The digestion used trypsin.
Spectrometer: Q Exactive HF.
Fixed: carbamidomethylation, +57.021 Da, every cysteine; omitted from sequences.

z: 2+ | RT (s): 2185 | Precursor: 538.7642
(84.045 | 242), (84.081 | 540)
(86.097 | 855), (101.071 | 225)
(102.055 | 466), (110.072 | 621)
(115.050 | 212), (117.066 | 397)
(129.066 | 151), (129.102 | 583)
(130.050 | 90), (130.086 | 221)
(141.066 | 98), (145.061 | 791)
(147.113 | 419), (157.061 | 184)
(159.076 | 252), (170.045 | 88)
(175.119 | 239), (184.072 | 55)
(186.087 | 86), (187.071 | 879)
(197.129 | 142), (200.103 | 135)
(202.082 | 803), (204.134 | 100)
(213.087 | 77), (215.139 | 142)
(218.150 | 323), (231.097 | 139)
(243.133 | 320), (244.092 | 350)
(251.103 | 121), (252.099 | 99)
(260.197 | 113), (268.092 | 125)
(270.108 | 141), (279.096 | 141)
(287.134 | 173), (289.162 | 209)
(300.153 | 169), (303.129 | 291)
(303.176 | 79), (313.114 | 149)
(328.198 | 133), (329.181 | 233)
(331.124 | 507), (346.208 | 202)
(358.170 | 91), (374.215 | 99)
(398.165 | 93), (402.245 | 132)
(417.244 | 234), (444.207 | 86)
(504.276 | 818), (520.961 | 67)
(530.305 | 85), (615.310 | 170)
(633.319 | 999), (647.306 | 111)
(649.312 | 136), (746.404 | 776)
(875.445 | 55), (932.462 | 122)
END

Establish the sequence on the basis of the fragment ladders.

The neutral mass is 1075.514 Da for the 2+ precursor at m/z 538.7642.

Reading the y ions from the C-terminus, with water plus a proton (19.018) as the start:
y1 147.113: +128.095 = K
y2 218.150: +71.037 = A
y3 346.208: +128.058 = Q
y4 417.244: +71.036 = A
y5 504.276: +87.032 = S
y6 633.319: +129.043 = E
y7 746.404: +113.085 = L/I
y8 875.445: +129.041 = E
y9 932.462: +57.017 = G
MH+ - last y ion: 144.06 = a mass that would fit G + S

Take a proton (1.007) as the start and read the b series from the N-terminus:
b2 145.061: +144.054 = a mass that would fit G + S
b3 202.082: +57.021 = G
b4 331.124: +129.042 = E
b5 444.207: +113.083 = L/I

These singly charged ions give only part of the sequence: [144.054]GELESAQAK. Any L could be I.

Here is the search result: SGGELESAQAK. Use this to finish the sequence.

The gap of 144.054 is SG, calculated 144.053.
Total: 1075.515 Da calculated, 1075.514 Da from the precursor.

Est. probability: 0.99
Identified fragments: 84.045 = immonium E-H2O, 84.081 = immonium K-NH3, 86.097 = immonium L/I, 101.071 = immonium Q, 102.055 = immonium E, 115.050 = GG internal, 117.066 = a2, 129.102 = y1-H2O, 130.086 = y1-NH3, 141.066 = SA-H2O internal, 145.061 = b2, 147.113 = y1, 159.076 = SA internal, 184.072 = b3-H2O, 187.071 = GE internal, 200.103 = AQ internal, 202.082 = b3, 215.139 = EL-CO internal, 218.150 = y2, 243.133 = EL internal, 244.092 = GGE internal, 287.134 = SAQ internal, 300.153 = GEL internal, 303.129 = a4, 313.114 = b4-H2O, 328.198 = y3-H2O, 329.181 = y3-NH3, 331.124 = b4, 346.208 = y3, 358.170 = SAQA internal, 417.244 = y4, 444.207 = b5, 504.276 = y5, 615.310 = y6-H2O, 633.319 = y6, 746.404 = y7, 875.445 = y8, 932.462 = y9